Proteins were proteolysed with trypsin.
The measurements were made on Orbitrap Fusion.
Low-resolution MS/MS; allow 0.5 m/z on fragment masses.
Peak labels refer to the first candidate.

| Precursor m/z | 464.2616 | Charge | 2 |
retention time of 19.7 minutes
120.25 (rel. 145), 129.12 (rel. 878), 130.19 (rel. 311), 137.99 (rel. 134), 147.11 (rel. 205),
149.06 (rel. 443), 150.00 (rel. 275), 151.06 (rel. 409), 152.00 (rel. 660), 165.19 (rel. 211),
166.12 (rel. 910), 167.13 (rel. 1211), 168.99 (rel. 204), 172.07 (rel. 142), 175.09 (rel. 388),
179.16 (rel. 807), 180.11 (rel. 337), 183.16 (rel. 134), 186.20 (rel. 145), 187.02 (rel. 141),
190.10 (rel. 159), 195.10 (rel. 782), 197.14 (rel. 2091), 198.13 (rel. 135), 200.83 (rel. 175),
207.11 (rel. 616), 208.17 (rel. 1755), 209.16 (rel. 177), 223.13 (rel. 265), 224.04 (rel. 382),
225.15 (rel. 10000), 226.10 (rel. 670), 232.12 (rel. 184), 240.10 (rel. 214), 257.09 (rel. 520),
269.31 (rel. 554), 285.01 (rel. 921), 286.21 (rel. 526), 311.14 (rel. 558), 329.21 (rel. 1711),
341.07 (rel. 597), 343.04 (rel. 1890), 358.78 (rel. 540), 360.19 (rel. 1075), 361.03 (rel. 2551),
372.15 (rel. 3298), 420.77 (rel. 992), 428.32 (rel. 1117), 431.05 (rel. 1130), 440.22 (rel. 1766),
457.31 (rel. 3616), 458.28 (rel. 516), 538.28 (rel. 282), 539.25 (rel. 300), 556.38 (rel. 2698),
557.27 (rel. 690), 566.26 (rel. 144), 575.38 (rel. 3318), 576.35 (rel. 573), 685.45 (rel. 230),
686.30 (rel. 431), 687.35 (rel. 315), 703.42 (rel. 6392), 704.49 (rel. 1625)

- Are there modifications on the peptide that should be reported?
  No, there is none to report.

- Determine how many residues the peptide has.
  Length: 8 residues.

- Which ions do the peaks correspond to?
  147.11 -> y1 +K | 360.19 -> y3 +GR | 457.31 -> y4 +P | 556.38 -> y5 +V | 703.42 -> y6 +F | 420.77 -> y7(2+) +H | 225.15 -> b2 +SH | 372.15 -> b3 +F | 129.12 -> y1-18 | 440.22 -> y4-17 | 539.25 -> y5-17 | 685.45 -> y6-18 | 207.11 -> b2-18 | 197.14 -> a2 | 458.28 -> y4 13C | 557.27 -> y5 13C | 704.49 -> y6 13C

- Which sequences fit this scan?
  SHFVPGRK, probability 0.99

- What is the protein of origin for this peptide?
  Oxidoreductase alpha (Molybdopterin) subunit (MSMEI_4549, I7FQI9), residues 511 to 518; number of other genes with the same peptide: 1.

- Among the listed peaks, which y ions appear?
  y1, y3, y4, y5, y6 and y7.

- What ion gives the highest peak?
  m/z 225.15 represents b2, namely the first 2 residues (SH), charge 1+.